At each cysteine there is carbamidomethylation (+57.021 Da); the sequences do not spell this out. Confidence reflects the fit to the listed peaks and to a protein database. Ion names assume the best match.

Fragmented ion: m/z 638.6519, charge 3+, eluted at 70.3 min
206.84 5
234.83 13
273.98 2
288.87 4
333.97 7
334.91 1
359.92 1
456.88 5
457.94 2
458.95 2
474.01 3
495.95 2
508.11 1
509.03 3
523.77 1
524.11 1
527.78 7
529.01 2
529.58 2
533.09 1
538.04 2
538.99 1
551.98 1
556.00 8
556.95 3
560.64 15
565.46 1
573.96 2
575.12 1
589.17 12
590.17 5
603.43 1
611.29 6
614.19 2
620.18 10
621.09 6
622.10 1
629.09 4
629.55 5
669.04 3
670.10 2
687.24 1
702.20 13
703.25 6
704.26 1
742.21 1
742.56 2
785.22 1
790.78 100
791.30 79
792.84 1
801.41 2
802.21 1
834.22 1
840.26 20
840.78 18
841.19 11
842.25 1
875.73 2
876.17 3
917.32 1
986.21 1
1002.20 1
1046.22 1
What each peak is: b2 (234.83), y13^3 (527.78), y14^3 (560.64), y10^2 (611.29), y11^2 (669.04), y13^2 (790.78), y14^2 (840.26)
Sequence: YAVPFDVHGEVLYYNK (prob. 98%)
Molecular formula: C92H128N20O25; Calculated mass: 1912.9359 Da; Share of listed intensity explained: 38%; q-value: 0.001; Measured neutral mass: 1912.934 Da; Residues the ladder does not order: Y1-A2, P4-F5, V7-K16

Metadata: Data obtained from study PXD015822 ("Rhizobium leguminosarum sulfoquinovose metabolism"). The sample was sourced from Rhizobium cf. leguminosarum. Experimental condition: material: whole cell lysate; treatment: sulfoquinovose. Cleaved with trypsin. Spectra were acquired by CID fragmentation; the instrument was LTQ Orbitrap Elite. Expect fragment mass errors of up to 0.5 m/z.